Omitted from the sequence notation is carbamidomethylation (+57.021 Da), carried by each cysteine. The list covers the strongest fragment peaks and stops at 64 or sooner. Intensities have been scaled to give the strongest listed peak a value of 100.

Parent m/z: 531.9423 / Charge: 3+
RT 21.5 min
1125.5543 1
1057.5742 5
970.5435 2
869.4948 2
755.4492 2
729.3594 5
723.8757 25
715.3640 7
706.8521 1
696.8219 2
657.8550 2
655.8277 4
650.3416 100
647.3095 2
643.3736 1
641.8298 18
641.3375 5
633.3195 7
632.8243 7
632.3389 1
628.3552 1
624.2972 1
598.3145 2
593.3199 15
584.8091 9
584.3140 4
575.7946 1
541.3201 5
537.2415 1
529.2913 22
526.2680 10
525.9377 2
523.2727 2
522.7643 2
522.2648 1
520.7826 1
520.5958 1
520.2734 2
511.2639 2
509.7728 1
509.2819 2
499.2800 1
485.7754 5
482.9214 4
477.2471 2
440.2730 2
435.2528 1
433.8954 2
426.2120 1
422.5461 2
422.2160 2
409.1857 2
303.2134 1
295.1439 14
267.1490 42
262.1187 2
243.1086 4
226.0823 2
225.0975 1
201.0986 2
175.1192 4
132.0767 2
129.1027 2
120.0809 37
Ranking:
1) FFNQSTNLTTHKR | 99%
Molecular formula: C70H108N22O21
Share of listed intensity explained: 83%
Cleavages seen: 11 of 12
Residues whose order the peaks leave open: L8-T9
Fragment ions:
1125.5543 1 unassigned
1057.5742 5 y9
970.5435 2 y8
869.4948 2 y7
755.4492 2 y6
729.3594 5 unassigned
723.8757 25 y12++
715.3640 7 y12-NH3++
706.8521 1 unassigned
696.8219 2 unassigned
657.8550 2 unassigned
655.8277 4 unassigned
650.3416 100 y11++
647.3095 2 unassigned
643.3736 1 unassigned
641.8298 18 y11-NH3++
641.3375 5 y11-H2O++
633.3195 7 unassigned
632.8243 7 unassigned
632.3389 1 unassigned
628.3552 1 unassigned
624.2972 1 unassigned
598.3145 2 unassigned
593.3199 15 y10++
584.8091 9 y10-NH3++
584.3140 4 y10-H2O++
575.7946 1 unassigned
541.3201 5 y4
537.2415 1 b4
529.2913 22 y9++
526.2680 10 prec-NH3+++
525.9377 2 prec-H2O+++
523.2727 2 unassigned
522.7643 2 unassigned
522.2648 1 unassigned
520.7826 1 y9-NH3++
520.5958 1 unassigned
520.2734 2 unassigned
511.2639 2 unassigned
509.7728 1 unassigned
509.2819 2 unassigned
499.2800 1 unassigned
485.7754 5 y8++
482.9214 4 y12+++
477.2471 2 unassigned
440.2730 2 y3
435.2528 1 y7++
433.8954 2 y11+++
426.2120 1 unassigned
422.5461 2 unassigned
422.2160 2 unassigned
409.1857 2 b3
303.2134 1 y2
295.1439 14 b2
267.1490 42 a2
262.1187 2 FN internal
243.1086 4 NQ internal
226.0823 2 unassigned
225.0975 1 unassigned
201.0986 2 unassigned
175.1192 4 y1
132.0767 2 unassigned
129.1027 2 unassigned
120.0809 37 Imm-F

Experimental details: The sample: run type: standard. Which fragmentation method? HCD. Material: synthetic peptides.